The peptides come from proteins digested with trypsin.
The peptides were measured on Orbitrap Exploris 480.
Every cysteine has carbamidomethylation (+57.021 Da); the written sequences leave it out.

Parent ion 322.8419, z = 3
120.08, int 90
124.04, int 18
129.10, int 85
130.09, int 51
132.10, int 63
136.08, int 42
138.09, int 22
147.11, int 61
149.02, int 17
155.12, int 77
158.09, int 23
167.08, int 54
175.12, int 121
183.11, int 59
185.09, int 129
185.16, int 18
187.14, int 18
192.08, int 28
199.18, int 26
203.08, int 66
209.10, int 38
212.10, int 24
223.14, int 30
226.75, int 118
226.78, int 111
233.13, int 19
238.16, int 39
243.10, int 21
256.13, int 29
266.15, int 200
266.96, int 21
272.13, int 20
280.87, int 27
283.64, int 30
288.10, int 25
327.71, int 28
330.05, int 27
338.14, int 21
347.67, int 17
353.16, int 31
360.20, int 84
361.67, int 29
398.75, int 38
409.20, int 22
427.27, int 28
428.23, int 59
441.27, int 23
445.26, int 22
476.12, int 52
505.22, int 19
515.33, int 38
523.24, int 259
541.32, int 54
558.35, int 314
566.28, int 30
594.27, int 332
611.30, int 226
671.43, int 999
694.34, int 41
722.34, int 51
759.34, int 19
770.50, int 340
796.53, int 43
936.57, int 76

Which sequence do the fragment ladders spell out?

Neutral mass 965.504 Da (precursor m/z 322.8419, 3+).

b ladder from the N-terminus, baseline proton = 1.007:
b(n) 409.20: +408.19 = a stretch of undetermined residues
b(n) 523.24: +114.04 = N
b(n) 594.27: +71.03 = A
b(n) 722.34: +128.07 = Q
Between the last b ion and the whole peptide (MH+ - H2O): 226.16 = a gap consistent with L/I + L/I

Together the steps give {408.19}NAQ{226.16}, with each open stretch written as its mass.

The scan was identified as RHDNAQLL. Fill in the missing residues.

408.19 Da is RHD, whose residues add up to 408.187.
226.16 Da is LL, whose residues add up to 226.168.
The peptide's calculated mass is 965.504 Da.

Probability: 95%
Annotation: 132.10 y1; 353.16 b6-NH3++; 361.67 b6++; 409.20 b3; 505.22 b4-H2O; 523.24 b4; 566.28 a5; 594.27 b5; 694.34 a6; 722.34 b6